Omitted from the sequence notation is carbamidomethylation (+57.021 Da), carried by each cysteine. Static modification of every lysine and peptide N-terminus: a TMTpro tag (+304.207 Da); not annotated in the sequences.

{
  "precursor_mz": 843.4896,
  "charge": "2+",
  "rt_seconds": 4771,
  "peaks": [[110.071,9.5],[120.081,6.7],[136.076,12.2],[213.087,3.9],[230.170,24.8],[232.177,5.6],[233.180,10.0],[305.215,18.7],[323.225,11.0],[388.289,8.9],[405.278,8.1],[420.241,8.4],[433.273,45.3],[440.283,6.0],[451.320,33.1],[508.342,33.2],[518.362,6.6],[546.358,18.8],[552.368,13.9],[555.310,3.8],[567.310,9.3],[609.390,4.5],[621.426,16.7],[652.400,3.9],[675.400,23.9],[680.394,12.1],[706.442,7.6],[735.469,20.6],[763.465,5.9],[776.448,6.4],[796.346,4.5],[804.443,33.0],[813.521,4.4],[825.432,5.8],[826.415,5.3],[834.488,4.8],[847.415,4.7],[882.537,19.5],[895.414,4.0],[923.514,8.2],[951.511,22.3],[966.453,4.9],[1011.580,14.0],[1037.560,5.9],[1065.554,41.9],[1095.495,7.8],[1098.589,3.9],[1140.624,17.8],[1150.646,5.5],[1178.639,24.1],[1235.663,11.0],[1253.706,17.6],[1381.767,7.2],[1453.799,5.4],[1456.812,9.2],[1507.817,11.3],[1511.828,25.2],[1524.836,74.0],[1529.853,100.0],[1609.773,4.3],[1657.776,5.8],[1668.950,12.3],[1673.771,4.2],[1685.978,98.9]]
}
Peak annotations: 451.320 y1 +K; 508.342 y2 +G; 621.426 y3 +L; 735.469 y4 +N; 882.537 y5 +F; 1011.580 y6 +E; 1140.624 y7 +E; 1253.706 y8 +I; 433.273 b1 +Q; 546.358 b2 +I; 675.400 b3 +E; 804.443 b4 +E; 951.511 b5 +F; 1065.554 b6 +N; 1178.639 b7 +L; 1235.663 b8 +G; 405.278 a1; 518.362 a2; 776.448 a4; 923.514 a5; 1037.560 a6; 1150.646 a7; 834.488 precursor-H2O++; 1685.978 precursor; 120.081 F immonium; 305.215 whole tag
Proposed sequence: QIEEFNLGK
Probability correct: 0.99
PTMs: only the fixed ones | Molecular formula: C64[13C]14H126N14[15N]4O22 | Calculated mass: 1684.9645 Da | Precursor mass error: +0.1 ppm | Protein's organism: Rattus norvegicus | Residues whose order the peaks leave open: none

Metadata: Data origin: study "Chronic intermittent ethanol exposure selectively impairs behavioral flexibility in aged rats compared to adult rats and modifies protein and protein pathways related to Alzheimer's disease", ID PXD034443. The sample comes from Rattus norvegicus. Experimental condition: material: hippocampus; time: young adult (8 weeks old at start); tmt mix: ethanol gavage and water gavage rats; fraction: 3. Digestion enzyme: trypsin. Spectra from Q Exactive HF.